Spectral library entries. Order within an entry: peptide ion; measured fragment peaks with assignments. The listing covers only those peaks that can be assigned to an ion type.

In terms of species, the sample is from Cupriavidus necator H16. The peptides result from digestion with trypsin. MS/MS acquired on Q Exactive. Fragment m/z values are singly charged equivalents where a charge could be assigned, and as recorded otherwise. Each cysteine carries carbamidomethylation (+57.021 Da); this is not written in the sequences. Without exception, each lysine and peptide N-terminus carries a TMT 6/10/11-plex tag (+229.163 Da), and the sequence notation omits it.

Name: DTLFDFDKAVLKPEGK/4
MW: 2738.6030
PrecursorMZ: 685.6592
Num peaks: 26
120.082 2 imm F
230.171 14 cleaved tag
345.199 3 b1
376.277 1 y1
418.251 1 a2
433.298 4 y2
446.246 2 b2
559.331 3 b3
562.341 1 y3
659.394 14 y4
706.397 2 b4
821.425 8 b5
1016.653 3 y5
1083.521 6 b7
1129.736 3 y6
1228.806 2 y7
1299.843 2 y8
1440.777 2 b8
1511.819 3 b9
1610.884 4 b10
1657.102 17 y9
1919.197 12 y11
2081.227 8 b12
2307.323 2 b14
2395.423 2 y15
2739.615 100 p
Certainty: very strong, 99%